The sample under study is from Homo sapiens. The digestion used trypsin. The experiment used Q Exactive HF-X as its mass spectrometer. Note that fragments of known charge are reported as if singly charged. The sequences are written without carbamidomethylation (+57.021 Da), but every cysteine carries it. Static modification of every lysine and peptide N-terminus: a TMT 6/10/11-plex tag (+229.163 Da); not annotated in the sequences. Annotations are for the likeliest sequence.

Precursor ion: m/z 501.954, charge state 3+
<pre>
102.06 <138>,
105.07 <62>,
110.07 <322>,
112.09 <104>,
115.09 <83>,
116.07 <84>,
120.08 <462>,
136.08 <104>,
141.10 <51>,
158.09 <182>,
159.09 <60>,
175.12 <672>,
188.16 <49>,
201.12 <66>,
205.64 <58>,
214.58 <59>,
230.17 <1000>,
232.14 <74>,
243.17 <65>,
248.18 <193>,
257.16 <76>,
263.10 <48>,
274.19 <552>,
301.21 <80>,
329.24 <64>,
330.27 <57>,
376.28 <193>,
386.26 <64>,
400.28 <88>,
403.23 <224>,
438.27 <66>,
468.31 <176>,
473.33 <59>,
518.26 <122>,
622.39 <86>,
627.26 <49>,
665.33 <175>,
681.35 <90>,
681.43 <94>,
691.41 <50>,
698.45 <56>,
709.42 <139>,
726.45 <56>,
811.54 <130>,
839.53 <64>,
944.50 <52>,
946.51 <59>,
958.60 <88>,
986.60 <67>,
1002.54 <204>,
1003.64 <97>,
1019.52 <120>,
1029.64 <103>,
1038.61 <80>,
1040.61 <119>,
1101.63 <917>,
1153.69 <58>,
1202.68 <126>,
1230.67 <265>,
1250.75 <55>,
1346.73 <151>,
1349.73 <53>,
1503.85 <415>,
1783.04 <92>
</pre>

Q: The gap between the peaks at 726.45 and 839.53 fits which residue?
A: A residue mass of 113.08, that of leucine or isoleucine (L/I), matches the observed gap of 113.08.

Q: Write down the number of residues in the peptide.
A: Its length is 11 residues.

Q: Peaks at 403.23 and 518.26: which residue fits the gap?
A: The spacing of 115.03 matches aspartate (D), whose residue mass is 115.03.

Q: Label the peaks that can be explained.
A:
175.12: y1
274.19: y2
403.23: y3
518.26: y4
665.33: y5
1019.52: y9
329.24: b1
243.17: b2++
726.45: b5
839.53: b6
986.60: b7
1101.63: b8
1230.67: b9
158.09: y1-NH3
257.16: y2-NH3
468.31: b2-NH3
622.39: b4-NH3
709.42: b5-NH3
698.45: a5
811.54: a6
958.60: a7
1202.68: a9
1503.85: p
201.12: internal SL
263.10: internal FD
102.06: immonium E
112.09: immonium R-NH3
120.08: immonium F
230.17: intact tag

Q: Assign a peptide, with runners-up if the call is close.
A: VRPGSLFDEVR (secure)

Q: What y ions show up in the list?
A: y1, y2, y3, y4, y5 and y9.